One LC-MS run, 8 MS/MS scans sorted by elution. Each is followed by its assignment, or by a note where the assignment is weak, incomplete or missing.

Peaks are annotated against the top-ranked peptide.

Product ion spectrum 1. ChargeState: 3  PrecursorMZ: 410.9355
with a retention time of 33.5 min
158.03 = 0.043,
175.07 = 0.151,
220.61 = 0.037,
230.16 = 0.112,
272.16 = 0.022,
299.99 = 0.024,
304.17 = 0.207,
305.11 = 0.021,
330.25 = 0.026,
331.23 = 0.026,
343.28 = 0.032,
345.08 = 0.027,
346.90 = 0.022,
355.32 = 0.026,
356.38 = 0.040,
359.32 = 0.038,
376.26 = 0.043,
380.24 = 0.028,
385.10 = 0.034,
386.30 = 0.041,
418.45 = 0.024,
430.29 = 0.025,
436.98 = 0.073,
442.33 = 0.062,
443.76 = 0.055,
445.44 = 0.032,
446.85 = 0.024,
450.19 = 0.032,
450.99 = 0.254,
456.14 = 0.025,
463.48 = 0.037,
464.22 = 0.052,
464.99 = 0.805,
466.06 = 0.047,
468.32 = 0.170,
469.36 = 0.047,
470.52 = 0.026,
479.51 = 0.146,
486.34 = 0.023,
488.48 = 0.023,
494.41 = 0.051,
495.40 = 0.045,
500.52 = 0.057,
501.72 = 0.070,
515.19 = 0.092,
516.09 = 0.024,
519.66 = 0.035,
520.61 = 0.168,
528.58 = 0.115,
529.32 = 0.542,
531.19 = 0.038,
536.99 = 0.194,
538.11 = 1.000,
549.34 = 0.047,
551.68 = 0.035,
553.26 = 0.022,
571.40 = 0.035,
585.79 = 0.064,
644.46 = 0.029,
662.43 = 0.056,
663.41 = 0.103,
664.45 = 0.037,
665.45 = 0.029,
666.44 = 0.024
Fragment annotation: y1 +R 175.07; y4^3 +K[TMT6plex]VG 230.16; b1 +[TMT6plex]-E 359.32; b2 +A 430.29; b4^2 +IK[TMT6plex] 450.99; b6^2 +VG 529.32
Top candidate: [TMT6plex]-EAIK[TMT6plex]VGR - moderate, 75%
Measured neutral mass: 1229.785 Da

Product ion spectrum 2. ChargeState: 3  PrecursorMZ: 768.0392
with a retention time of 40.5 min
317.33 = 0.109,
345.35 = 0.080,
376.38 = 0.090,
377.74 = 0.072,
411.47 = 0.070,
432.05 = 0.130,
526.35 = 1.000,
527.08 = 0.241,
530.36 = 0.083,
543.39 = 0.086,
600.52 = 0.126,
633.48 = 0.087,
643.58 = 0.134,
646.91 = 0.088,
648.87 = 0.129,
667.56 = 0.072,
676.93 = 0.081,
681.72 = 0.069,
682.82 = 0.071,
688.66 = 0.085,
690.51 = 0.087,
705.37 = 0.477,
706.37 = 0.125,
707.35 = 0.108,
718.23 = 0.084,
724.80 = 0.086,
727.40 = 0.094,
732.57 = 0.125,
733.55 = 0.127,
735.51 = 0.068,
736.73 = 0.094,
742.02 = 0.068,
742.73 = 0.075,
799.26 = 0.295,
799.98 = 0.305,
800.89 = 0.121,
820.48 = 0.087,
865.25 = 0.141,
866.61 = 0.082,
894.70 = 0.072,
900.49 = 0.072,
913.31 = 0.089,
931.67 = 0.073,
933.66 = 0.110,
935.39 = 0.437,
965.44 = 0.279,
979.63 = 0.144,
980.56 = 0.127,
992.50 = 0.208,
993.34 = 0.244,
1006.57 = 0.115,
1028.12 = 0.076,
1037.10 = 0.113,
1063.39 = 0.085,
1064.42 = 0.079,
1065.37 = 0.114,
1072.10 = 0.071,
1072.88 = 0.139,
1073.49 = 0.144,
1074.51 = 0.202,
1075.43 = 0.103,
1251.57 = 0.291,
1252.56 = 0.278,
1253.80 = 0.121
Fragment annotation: y6 705.37; y7 +D 820.48; y9 +GE 1006.57; y12 +GTS 1251.57; y14^2 +SD 727.40; y16^2 +FK[TMT6plex] 979.63; b1 +[TMT6plex]-D 345.35; b5^2 526.35; b8^2 +GTS 648.87; b10^2 +GE 742.02; b11^2 +D 799.26; b12^2 +M 865.25; b13^2 +A 900.49; b14^2 +E 965.44; y6 isotope 706.37; y12 isotope 1252.56
Top candidate: [TMT6plex]-DFK[TMT6plex]SDGTSGEDMAEAQR - very high, 98%
Elemental formula: C89[13C]8H154N24[15N]2O36S | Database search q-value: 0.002 | Measured neutral mass: 2301.096 Da

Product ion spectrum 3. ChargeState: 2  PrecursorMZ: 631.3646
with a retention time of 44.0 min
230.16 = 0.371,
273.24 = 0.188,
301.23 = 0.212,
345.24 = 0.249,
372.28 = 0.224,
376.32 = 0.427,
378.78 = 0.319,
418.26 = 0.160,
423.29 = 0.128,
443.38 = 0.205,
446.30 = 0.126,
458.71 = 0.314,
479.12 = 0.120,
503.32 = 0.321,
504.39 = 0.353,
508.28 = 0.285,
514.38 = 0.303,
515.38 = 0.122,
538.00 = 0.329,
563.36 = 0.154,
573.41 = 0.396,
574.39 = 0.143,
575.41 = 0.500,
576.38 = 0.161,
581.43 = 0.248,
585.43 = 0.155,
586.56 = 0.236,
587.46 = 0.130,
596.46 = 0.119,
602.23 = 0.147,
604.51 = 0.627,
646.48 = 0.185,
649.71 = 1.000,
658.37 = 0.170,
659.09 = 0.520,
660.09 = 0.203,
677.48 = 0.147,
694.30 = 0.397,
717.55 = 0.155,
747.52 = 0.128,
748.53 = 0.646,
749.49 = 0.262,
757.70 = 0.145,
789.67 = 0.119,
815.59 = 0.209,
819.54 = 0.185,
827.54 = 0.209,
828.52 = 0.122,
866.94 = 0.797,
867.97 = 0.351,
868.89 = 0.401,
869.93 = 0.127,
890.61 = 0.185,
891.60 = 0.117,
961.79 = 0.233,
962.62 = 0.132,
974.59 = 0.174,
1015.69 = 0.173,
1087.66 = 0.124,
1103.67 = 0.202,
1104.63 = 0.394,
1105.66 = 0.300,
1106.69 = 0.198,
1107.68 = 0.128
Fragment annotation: y5 563.36; y6 +N 677.48; y7 +A 748.53; y8 +A 819.54; y9 +A 890.61; b1 +[TMT6plex]-A 301.23; b2 +A 372.28; b3 +A 443.38; b4 +A 514.38; b5 +A 585.43; b8 +NGA 827.54; b9 +F 974.59; b10 +L 1087.66; y3-NH3 418.26; a1 273.24; b4 isotope 515.38; y7 isotope 749.49; b8 isotope 828.52; y9 isotope 891.60
Top candidate: [TMT6plex]-AAAAANGAFLR - very high, 99%
Elemental formula: C53[13C]4H93N16[15N]O15 | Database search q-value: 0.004 | Source protein: carnosine N-methyltransferase (PECAL_4P09600, A0A8J2SNM6) | Position in protein: 77-87 | Protein's organism: Pelagomonas calceolata | Measured neutral mass: 1260.715 Da

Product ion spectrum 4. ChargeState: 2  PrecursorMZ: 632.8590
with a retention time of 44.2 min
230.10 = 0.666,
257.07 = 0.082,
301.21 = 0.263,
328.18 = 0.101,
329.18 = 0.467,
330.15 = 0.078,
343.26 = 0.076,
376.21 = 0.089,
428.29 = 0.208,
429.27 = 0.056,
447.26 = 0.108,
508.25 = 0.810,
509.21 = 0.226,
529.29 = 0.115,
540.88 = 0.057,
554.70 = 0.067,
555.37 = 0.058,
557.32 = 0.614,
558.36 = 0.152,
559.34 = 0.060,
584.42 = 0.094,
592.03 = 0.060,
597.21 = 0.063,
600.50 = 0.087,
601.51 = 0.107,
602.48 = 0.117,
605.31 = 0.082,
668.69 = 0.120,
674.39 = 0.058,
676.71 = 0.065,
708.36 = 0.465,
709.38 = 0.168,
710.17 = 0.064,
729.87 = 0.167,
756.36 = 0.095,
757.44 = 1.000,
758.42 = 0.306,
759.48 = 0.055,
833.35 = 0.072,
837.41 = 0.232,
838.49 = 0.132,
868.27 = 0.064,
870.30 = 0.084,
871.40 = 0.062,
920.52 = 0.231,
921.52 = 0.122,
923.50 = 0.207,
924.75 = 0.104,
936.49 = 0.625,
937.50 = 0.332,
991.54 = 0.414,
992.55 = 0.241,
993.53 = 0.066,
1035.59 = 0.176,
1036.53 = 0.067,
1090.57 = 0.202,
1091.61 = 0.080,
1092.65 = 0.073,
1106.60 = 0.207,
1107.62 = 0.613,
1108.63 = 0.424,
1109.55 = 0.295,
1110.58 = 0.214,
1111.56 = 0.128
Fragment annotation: y4 508.25; y6 +AE 708.36; y7 +E 837.41; y8 +V 936.49; b1 +[TMT6plex]-V 329.18; b2 +V 428.29; b3 +E 557.32; b5 +AE 757.44; b6 +Y 920.52; b7 +A 991.54; b8 +V 1090.57; y2-NH3 257.07; y3-NH3 328.18; a1 301.21; a3 529.29; b2 isotope 429.27; y4 isotope 509.21; b3 isotope 558.36; y6 isotope 709.38; b5 isotope 758.42; y7 isotope 838.49; b6 isotope 921.52; y8 isotope 937.50; b7 isotope 992.55; b8 isotope 1091.61
Top candidate: [TMT6plex]-VVEAEYAVR - very high, 98%
Elemental formula: C54[13C]4H94N13[15N]O17 | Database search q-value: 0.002 | Source protein: Aminotransferase class I/classII large domain-containing protein (PCAL00307_LOCUS19401, A0A7S4ECR5) | Position in protein: 27-35 | Protein's organism: Pelagomonas calceolata | Measured neutral mass: 1263.703 Da

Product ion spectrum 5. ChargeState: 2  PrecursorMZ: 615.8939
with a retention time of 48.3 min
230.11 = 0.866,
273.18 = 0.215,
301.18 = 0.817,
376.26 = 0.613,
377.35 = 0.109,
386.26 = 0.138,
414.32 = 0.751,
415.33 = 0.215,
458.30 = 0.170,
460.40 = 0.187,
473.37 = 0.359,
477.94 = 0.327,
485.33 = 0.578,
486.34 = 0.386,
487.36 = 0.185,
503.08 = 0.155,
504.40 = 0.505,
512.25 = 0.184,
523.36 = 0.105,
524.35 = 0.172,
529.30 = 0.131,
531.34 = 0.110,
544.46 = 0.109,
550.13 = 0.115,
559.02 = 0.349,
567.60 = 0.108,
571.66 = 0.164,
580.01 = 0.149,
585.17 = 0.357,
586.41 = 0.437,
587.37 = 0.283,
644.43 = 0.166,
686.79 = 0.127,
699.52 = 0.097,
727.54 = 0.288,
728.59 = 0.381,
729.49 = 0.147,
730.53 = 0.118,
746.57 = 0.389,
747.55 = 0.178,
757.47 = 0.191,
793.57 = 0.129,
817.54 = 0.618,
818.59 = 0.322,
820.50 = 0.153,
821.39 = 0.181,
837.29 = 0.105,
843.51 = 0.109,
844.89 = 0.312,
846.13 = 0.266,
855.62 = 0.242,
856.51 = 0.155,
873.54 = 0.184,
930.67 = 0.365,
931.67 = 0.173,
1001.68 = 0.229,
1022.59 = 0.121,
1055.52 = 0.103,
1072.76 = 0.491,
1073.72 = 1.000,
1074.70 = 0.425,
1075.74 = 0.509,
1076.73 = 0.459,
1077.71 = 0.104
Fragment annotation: y1 +K[TMT6plex] 376.26; y2 +Q 504.40; y4 +EL 746.57; y5 +A 817.54; y6 +L 930.67; b1 +[TMT6plex]-A 301.18; b2 +L 414.32; b3 +A 485.33; b5 +EL 727.54; b6 +Q 855.62; a1 273.18; a2 386.26; a5 699.52; y1 isotope 377.35; b2 isotope 415.33; y4 isotope 747.55; y5 isotope 818.59; b6 isotope 856.51; y6 isotope 931.67
Top candidate: [TMT6plex]-ALAELQK[TMT6plex] - moderate, 70%
Measured neutral mass: 1229.773 Da

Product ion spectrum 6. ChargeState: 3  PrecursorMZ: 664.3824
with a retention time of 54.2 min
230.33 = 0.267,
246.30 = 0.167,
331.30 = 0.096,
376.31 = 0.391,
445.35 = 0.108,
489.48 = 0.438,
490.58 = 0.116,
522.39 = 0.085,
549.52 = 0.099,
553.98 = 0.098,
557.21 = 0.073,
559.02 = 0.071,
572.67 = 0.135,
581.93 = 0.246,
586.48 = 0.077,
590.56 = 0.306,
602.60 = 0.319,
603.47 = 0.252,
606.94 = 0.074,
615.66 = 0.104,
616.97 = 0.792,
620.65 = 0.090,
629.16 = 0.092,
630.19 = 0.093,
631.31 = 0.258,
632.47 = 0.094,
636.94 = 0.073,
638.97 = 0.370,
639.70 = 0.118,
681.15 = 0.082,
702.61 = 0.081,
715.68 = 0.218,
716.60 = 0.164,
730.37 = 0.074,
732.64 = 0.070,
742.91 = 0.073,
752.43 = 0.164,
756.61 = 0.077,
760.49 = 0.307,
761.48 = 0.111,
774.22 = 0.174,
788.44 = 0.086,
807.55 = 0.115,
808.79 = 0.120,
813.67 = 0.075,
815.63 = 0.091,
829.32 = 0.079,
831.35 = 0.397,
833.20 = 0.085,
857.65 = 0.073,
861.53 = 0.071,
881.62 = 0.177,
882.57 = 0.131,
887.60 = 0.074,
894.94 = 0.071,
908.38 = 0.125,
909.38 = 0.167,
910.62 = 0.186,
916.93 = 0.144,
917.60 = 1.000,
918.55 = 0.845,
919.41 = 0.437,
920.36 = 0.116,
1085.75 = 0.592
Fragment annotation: y1 +K[TMT6plex] 376.31; y2 +L 489.48; y3 +I 602.60; y4 +L 715.68; y7^2 +GRD 522.39; y10^2 +ETS 681.15; y11^2 +W 774.22; y12^2 +N 831.35; b1 +[TMT6plex]-T 331.30; b2 +N 445.35; b3 +W 631.31; b4 +E 760.49; b5 +T 861.53; b9^2 638.97; b12^2 +LIL 808.79; y5-NH3 813.67; b11-H2O^2 742.91; y2 isotope 490.58; b3 isotope 632.47; b4 isotope 761.48
Top candidate: [TMT6plex]-TNWETSGRDLILK[TMT6plex] - very high, 98%
Elemental formula: C83[13C]8H149N21[15N]2O26 | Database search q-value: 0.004 | Measured neutral mass: 1990.125 Da

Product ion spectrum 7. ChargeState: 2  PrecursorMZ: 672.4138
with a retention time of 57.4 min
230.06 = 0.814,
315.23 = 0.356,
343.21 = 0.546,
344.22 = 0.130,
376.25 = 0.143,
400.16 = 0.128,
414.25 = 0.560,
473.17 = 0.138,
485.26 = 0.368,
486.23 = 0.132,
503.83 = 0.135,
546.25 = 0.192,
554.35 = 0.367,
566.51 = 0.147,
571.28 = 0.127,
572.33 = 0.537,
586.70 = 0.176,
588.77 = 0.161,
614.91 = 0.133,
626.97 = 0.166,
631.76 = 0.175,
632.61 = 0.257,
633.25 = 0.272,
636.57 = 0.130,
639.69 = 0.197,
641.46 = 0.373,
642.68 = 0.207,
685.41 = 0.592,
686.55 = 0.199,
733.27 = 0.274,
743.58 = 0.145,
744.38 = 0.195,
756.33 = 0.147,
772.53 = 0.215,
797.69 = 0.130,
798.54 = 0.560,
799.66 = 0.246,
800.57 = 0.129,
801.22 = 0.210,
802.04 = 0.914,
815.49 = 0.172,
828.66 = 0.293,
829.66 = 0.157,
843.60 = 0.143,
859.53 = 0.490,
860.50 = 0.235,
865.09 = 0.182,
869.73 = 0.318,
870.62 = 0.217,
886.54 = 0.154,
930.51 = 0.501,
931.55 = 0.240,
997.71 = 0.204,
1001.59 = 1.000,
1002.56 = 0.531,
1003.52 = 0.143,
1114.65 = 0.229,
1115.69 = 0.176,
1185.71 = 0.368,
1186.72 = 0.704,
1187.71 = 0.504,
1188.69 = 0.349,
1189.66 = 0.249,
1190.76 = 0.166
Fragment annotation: y5 546.25; y7 +IL 772.53; y8 +S 859.53; y9 +A 930.51; y10 +A 1001.59; b1 +[TMT6plex]-I 343.21; b2 +A 414.25; b3 +A 485.26; b4 +S 572.33; b5 +I 685.41; b6 +L 798.54; b8 +AQ 997.71; b4-H2O 554.35; a1 315.23; b3 isotope 486.23; b5 isotope 686.55; b6 isotope 799.66; y8 isotope 860.50; y9 isotope 931.55; y10 isotope 1002.56
Top candidate: [TMT6plex]-IAASILAQTAR - very high, 99%
Elemental formula: C56[13C]4H107N16[15N]O17 | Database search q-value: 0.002 | Source protein: Acetyl-CoA carboxylase (PCAL00307_LOCUS13123, A0A7S4E955) | Position in protein: 173-183 | Protein's organism: Pelagomonas calceolata | Measured neutral mass: 1342.813 Da

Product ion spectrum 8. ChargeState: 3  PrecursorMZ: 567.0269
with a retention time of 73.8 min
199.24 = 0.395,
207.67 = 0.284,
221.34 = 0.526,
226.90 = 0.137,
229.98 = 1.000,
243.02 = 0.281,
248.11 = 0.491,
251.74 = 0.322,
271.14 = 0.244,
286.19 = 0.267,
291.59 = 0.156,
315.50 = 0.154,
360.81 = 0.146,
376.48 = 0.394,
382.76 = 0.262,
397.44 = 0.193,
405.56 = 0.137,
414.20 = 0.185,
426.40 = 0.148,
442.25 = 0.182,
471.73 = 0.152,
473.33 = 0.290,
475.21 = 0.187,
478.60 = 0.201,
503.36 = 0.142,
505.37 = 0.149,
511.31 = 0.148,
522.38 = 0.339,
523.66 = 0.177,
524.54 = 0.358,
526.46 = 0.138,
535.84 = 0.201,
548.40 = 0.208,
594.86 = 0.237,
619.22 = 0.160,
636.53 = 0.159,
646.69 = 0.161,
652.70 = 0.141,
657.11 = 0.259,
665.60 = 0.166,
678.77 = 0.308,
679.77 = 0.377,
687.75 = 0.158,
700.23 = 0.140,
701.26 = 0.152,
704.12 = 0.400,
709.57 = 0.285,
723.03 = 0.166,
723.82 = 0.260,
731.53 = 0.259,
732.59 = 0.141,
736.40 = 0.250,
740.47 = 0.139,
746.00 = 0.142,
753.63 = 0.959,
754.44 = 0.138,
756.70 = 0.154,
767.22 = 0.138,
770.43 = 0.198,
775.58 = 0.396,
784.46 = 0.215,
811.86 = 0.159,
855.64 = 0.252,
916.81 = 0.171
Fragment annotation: nothing assigned
Top candidate: unidentified
Measured neutral mass: 1698.059 Da

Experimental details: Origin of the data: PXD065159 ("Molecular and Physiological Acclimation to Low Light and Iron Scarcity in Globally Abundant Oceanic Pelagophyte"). Taxon: Pelagomonas calceolata. The study examines how the marine pelagophyte Pelagomonas calceolata acclimates to combined iron and light limitation. Cultures grown at high or low light and iron replete, deplete, or iron-resupplied were sampled at day and night for TMT-labelled proteomics, pooled into five TMT 10-plex sets with internal reference channels and fractionated by high-pH chromatography. Sample details: strain: CCMP1756; material: cells; medium: Aquil synthetic seawater; mixed conditions: iron replete, deplete and resupply at high and low light, day and night, plus pooled reference; fraction: 3. Proteins were subjected to digestion with trypsin. Run on LTQ Orbitrap Velos, fragmented with CID. Fragment m/z values are accurate only to about 0.5.